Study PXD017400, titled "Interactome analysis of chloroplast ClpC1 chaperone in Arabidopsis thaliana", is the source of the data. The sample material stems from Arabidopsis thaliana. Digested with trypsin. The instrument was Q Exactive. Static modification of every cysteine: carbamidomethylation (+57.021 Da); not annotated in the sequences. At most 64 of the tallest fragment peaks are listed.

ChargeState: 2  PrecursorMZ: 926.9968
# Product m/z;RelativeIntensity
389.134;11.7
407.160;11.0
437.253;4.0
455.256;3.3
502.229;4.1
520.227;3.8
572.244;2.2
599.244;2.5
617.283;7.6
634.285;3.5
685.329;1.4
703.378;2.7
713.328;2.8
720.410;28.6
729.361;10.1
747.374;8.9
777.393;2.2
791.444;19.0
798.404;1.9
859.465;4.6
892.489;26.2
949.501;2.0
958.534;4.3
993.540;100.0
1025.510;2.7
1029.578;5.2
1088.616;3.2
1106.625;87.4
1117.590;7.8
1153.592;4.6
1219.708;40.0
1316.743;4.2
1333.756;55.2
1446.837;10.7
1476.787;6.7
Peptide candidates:
1. EYNLNLITTAPSVVYR (0.99)
Mods: none
Formula: C84H133N21O26
Error: +3.2 ppm
Bond coverage: 9 of 15
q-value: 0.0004
Annotated peaks: 407.160 b(3); 437.253 y(3); 502.229 b(4)-18; 634.285 b(5); 703.378 y(6)-17; 720.410 y(6); 729.361 b(6)-18; 747.374 b(6); 791.444 y(7); 892.489 y(8); 993.540 y(9); 1088.616 y(10)-18; 1106.625 y(10); 1219.708 y(11); 1333.756 y(12); 1446.837 y(13)